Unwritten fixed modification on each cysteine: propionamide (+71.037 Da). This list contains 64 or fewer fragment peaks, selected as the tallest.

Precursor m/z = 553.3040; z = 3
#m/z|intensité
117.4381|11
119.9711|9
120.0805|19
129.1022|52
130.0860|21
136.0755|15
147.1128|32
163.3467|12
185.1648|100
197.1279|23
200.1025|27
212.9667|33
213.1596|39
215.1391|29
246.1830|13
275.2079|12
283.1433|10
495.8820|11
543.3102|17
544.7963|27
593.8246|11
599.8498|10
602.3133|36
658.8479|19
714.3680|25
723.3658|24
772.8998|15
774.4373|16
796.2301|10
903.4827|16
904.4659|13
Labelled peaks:
129.1022  y1-H2O
130.0860  y1-NH3
147.1128  y1
185.1648  a2
197.1279  internal TL-H2O
213.1596  b2
215.1391  internal TL
246.1830  y2
544.7963  y10 2+
602.3133  y11 2+
658.8479  y12 2+
714.3680  y13-H2O 2+
723.3658  y13 2+
772.8998  y14 2+
774.4373  y7
903.4827  y8
Putative peptide: LVELN(+0.98)GKEGQETLVK
Match confidence: confident, 98%
Modified residues: deamidation on N5 | Mass error: -2.0 ppm | Matched intensity: 69% | Cleavages seen: 9 of 14 | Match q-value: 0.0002 | Protein: Carnosine synthase 1 (CARNS1, A0AAA9TNE9) | Position in protein: 267-281 | Taxon: Bos taurus

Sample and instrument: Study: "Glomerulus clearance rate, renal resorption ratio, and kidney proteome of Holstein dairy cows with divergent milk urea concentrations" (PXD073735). This one is from Bos taurus. Sample details: strain: German Holstein; material: kidney cortex and medulla; medium: total mixed ration, 15% crude protein. The digest was prepared with trypsin. Instrument = Q Exactive HF.